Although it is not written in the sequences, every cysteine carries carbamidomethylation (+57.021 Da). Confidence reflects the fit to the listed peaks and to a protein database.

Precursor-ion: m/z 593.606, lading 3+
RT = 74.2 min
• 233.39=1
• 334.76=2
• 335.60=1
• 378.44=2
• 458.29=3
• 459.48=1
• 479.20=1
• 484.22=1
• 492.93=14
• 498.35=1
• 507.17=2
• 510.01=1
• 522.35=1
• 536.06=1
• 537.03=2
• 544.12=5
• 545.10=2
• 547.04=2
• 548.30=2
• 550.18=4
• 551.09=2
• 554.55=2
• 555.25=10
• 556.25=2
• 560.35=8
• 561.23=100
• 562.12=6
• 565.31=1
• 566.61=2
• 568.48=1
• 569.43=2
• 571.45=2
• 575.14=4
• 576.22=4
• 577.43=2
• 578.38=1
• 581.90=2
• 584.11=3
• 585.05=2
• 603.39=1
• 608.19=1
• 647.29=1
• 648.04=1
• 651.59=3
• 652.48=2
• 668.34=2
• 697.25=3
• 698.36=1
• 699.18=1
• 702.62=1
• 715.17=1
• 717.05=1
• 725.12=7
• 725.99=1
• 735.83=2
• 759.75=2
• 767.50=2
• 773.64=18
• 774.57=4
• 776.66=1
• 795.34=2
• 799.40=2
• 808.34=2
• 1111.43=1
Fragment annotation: p-H3PO4^3+ 561.23, y9^2+ 492.93, y13^2+ 725.12, y10^2+ 550.18, b6-H3PO4 697.25, y4 458.29, y7^2+ 378.44, b9-H3PO4^2+ 507.17, y6 668.34, b6 795.34, y6^2+ 334.76, b6-H3PO4 isotope 698.36
Matches: {"YS(ph)FSDDTKSPLSVPR": "95%"}
Modifications: phosphorylation on S2
Elemental formula: C75H116N19O29P
Monoisotopic mass: 1777.7924 Da
Backbone bonds with an ion: 6 of 14
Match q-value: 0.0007
Protein match: Sorbin and SH3 domain-containing protein 1 (Sorbs1, Q62417)
Residues: 253-267
Taxon: Mus musculus
Order not shown by the fragments: Y1-S2, F3-D5, T7-K8, P10-L11, S12-R15

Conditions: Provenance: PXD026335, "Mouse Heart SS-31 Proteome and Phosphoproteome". The biological material was derived from Mus musculus. Hearts ground in liquid nitrogen, lysed in 8 M urea, reduced, alkylated and trypsin-digested, then desalted on tC18. Phosphopeptides enriched by Fe-IMAC; nanoLC C18 90 min gradient on an Orbitrap Velos, top-20 CID data-dependent acquisition. Sample conditions: material: heart; extract: phosphopeptide enrichment (Fe-IMAC); method: LTQ Orbitrap Velos, CID ion trap MS/MS. Proteolysis: trypsin. Fragmentation was done with CID. The fragment scans are low resolution (about ±0.5 m/z).